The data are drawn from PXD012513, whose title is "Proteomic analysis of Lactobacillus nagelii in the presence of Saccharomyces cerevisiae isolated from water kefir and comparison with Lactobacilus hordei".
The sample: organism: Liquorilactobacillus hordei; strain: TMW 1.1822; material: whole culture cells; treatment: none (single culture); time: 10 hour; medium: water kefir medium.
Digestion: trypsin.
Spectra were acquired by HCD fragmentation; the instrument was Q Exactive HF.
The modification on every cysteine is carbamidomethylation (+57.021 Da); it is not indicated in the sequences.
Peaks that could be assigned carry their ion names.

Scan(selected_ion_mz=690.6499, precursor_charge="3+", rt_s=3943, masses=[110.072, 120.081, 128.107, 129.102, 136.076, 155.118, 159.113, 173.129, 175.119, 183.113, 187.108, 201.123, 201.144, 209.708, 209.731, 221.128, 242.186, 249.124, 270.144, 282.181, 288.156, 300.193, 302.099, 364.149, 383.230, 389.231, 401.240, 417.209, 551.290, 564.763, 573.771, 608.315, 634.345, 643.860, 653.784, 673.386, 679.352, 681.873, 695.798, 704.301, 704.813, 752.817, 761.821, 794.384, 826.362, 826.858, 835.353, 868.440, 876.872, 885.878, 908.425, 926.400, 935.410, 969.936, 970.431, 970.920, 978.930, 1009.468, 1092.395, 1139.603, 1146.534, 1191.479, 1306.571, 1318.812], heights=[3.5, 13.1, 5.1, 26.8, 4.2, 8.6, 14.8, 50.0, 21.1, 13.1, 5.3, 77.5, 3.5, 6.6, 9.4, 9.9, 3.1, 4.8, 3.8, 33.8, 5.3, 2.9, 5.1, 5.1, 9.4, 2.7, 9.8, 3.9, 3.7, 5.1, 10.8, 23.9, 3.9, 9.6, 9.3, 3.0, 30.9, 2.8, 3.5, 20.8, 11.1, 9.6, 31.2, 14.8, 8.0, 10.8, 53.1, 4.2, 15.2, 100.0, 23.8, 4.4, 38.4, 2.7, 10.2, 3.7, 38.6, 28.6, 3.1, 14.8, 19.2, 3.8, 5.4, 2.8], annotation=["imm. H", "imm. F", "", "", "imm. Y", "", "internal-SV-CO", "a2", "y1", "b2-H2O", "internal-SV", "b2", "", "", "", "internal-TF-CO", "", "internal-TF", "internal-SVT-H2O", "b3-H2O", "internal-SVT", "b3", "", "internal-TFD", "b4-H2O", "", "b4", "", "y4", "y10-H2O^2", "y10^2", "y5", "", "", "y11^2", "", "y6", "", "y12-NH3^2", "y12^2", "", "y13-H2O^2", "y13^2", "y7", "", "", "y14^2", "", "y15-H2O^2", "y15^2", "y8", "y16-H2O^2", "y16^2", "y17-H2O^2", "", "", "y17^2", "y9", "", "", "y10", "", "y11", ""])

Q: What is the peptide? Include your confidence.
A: LSVTFDTCHTNDAGYNVR
Est. probability: 0.99

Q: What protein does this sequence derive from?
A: Probable endonuclease 4 (nfo, A0A3Q8CM03, Liquorilactobacillus hordei), residues 173 to 190.

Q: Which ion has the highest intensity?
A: At m/z 885.878: y15^2, corresponding to the last 15 residues (TFDTCHTNDAGYNVR), charge 2+.

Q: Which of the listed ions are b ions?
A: b2, b3 and b4.